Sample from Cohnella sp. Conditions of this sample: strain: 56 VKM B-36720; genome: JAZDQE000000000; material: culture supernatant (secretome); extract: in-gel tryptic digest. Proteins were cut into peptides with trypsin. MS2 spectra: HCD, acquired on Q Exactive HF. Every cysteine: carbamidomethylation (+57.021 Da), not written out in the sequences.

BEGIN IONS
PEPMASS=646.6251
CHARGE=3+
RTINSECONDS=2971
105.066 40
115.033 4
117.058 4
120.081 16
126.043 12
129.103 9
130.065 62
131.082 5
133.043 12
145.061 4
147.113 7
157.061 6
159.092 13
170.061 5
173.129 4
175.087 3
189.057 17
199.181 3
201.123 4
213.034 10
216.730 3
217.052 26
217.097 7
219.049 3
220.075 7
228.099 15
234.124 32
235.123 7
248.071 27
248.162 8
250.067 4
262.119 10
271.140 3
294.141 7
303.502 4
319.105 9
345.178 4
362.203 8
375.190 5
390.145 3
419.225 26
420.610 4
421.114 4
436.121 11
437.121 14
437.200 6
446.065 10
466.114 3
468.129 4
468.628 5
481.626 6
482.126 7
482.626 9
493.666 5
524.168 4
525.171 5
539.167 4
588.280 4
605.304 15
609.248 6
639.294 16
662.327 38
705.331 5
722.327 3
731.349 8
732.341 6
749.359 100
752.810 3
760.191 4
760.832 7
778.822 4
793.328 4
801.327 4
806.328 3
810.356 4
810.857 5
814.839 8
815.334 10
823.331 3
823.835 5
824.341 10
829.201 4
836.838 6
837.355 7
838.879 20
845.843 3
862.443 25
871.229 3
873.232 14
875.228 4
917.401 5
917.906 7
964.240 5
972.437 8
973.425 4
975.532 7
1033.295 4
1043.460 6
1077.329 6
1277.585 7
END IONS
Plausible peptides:
- NFGVNEPHASYLGDMMR (highly likely, 90%)
PTMs: none
Formula: C83H124N24O26S2
Theoretical neutral mass: 1936.8560 Da
Intensity explained: 15%
Bond coverage: 9 of 16
From protein: Glycoside hydrolase family 9 protein (KB449_19600, A0ABT6TK39)
Protein positions: 723-739
Peak labels: imm(F) at 120.08, a2 at 234.12, b2 at 262.12, y3 at 437.20, y5 at 609.25, y11²⁺ at 639.29, y6 at 722.33, y13²⁺ at 760.83, y14²⁺ at 810.36, y14²⁺ iso1 at 810.86, y15²⁺ at 838.88, y8 at 972.44, y9 at 1043.46, y11 at 1277.59